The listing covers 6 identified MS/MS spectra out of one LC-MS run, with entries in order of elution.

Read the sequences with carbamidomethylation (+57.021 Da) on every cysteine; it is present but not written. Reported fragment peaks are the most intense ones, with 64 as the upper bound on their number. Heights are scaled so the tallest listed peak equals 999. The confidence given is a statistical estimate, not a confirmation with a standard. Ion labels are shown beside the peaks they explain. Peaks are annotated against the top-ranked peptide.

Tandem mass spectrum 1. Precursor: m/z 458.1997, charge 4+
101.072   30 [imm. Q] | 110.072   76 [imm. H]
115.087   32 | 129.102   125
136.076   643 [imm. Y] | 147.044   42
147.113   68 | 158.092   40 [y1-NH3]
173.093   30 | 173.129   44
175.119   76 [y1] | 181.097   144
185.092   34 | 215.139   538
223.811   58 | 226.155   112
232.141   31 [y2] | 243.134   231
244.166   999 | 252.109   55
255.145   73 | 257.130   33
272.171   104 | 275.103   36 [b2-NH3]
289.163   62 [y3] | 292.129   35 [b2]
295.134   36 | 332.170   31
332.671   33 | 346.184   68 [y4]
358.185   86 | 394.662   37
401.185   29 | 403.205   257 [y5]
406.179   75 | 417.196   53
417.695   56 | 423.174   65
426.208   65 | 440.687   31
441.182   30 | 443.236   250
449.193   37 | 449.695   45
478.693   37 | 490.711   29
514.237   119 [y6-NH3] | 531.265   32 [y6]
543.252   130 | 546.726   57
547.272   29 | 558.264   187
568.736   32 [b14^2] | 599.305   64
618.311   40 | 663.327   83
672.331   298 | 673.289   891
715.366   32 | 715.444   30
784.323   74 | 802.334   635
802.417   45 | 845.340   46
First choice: YQGGGGHGGHGGGGYQGGGGR
Confidence in the match: 90%
Alternatives: none
Mods: none
Backbone bonds with an ion: 8 of 20

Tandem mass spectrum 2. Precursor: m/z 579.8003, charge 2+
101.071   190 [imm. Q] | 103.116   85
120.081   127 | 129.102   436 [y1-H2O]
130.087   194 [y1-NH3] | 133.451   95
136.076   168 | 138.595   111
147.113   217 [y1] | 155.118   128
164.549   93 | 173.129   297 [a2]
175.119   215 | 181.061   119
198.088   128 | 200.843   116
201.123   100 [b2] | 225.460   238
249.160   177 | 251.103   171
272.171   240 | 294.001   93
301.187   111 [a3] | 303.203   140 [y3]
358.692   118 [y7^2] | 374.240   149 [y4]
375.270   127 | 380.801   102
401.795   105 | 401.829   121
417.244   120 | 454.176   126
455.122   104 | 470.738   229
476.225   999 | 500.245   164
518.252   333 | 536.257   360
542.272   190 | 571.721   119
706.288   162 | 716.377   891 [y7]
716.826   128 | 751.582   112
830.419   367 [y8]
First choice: LSQNPNMAGVK
Confidence in the match: 99%
Alternatives: none
Mods: none
Backbone bonds with an ion: 6 of 10

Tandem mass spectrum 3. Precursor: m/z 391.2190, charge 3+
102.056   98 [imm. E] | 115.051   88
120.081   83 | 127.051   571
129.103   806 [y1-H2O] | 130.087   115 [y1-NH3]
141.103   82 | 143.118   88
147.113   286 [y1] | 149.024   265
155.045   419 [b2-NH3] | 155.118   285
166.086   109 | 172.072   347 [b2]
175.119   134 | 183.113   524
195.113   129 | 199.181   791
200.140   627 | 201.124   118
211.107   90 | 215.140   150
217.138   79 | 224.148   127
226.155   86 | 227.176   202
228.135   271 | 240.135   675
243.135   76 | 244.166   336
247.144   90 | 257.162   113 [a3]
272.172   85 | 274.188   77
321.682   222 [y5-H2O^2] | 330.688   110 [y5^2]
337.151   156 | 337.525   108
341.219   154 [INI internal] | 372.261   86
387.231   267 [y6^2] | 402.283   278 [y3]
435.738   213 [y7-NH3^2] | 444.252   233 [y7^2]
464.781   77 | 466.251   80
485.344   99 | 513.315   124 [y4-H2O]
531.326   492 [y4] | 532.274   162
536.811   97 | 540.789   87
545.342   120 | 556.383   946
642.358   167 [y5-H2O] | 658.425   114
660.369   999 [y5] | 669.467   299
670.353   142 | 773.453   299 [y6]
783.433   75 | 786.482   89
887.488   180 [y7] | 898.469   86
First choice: GNINIEEVRK
Confidence in the match: 99%
Alternatives: none
Mods: none
Backbone bonds with an ion: 7 of 9
Probable second peptide in the scan: LLALKPK (2+), giving b2 227.176, y2 244.166, y3 372.261, y4 485.344, y5 556.383, y6 669.467

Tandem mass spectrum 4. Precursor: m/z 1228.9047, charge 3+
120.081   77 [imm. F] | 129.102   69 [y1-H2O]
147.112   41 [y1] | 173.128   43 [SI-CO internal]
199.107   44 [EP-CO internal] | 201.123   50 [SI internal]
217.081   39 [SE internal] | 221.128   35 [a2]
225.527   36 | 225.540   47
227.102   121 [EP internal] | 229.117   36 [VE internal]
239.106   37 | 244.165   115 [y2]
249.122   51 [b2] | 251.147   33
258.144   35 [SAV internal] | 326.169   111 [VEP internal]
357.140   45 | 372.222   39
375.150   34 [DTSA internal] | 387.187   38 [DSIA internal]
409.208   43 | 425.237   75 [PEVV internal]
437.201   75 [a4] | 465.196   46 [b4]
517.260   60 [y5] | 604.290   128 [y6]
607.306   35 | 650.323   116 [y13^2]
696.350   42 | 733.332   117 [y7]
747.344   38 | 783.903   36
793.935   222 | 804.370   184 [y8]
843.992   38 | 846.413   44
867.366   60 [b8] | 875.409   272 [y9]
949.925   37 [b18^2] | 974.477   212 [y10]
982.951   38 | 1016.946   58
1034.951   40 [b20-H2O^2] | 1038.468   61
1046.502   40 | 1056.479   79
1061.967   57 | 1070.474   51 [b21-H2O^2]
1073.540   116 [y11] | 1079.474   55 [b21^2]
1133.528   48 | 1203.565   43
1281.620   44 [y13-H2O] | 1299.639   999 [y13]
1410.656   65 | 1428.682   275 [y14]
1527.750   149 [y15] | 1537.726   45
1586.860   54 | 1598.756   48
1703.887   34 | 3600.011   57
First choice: FTSESDSIADSSKLESVDTSAVEPEVVAAESGSEPK
Confidence in the match: 90%
Alternatives: none
Mods: none
Backbone bonds with an ion: 16 of 35

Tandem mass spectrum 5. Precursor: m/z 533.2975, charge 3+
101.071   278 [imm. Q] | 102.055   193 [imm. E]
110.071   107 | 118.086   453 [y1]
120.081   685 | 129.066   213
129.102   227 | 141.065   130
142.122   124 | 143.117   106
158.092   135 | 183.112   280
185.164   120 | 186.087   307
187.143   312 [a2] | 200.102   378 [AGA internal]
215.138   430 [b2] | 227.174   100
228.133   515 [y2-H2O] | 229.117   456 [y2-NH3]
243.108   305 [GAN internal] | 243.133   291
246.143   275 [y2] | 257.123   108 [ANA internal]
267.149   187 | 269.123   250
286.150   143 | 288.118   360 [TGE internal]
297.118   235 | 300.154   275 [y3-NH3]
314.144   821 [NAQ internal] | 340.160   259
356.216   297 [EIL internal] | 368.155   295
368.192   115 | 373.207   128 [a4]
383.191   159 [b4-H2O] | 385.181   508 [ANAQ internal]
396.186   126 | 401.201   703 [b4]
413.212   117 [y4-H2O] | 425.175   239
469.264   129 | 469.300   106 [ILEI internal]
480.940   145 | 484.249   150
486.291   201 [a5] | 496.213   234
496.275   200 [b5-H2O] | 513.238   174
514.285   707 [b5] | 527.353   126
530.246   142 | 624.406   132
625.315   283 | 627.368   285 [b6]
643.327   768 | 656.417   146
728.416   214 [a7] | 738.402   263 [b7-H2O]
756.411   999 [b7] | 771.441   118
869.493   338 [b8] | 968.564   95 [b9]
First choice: ITGEILEIVAGANAQV
Confidence in the match: 99%
Alternatives: none
Mods: none
Backbone bonds with an ion: 9 of 15

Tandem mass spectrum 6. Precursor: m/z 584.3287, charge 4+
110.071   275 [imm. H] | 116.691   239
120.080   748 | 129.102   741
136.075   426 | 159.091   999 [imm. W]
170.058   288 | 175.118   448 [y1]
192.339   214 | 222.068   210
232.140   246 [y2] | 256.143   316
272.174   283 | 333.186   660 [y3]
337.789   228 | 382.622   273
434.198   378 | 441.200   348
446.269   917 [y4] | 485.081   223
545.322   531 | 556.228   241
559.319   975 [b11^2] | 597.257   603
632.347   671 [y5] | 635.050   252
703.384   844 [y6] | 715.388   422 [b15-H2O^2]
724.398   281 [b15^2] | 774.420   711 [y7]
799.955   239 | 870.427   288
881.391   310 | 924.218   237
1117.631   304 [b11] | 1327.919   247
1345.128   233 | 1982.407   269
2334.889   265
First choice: LKEPHAAISGIVGSSLAAWITGR
Confidence in the match: 90%
Alternatives: none
Mods: none
Backbone bonds with an ion: 9 of 22

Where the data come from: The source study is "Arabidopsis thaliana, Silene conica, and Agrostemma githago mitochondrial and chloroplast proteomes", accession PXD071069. Digestion: trypsin. Acquired on Q Exactive HF with HCD.